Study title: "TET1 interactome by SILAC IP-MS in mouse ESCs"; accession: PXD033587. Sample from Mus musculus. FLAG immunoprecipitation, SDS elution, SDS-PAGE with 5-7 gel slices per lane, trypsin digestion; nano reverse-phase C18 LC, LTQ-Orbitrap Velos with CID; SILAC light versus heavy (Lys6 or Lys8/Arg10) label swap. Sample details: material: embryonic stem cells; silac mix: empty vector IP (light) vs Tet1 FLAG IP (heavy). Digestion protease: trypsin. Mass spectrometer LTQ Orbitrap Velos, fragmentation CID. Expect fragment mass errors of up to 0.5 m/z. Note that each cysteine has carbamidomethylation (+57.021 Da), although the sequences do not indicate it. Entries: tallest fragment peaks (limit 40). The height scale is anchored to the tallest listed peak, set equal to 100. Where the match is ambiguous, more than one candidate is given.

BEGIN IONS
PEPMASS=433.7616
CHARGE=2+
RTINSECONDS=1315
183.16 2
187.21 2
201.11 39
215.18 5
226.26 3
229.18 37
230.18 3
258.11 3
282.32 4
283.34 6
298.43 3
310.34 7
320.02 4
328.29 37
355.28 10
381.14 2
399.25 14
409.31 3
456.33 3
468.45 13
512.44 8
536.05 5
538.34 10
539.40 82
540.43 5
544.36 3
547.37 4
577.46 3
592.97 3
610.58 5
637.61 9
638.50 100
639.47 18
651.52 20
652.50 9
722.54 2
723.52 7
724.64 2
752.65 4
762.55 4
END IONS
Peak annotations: 226.26 [y2 +AK(+8)], 355.28 [y3 +E], 468.45 [y4 +I], 539.40 [y5 +A], 638.50 [y6 +V], 229.18 [b2 +DL], 328.29 [b3 +V], 399.25 [b4 +A], 512.44 [b5 +I], 310.34 [b3-H2O], 201.11 [a2], 540.43 [y5+i], 639.47 [y6+i]
Assignment: DLVAIEAK(+8)
Certainty: firm, 99%
Molecular formula: C32[13C]6H67N7[15N]2O13 | Calculated monoisotopic mass: 865.5000 Da | Intensity explained: 74% | Bond coverage: 5 of 7 | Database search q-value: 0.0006 | Protein match: Spectrin beta chain, non-erythrocytic 1 (Sptbn1, Q62261) | Position in protein: 1004-1011 | Neutral mass: 865.509 Da | Residues the ladder does not order: D1-L2, A7-K8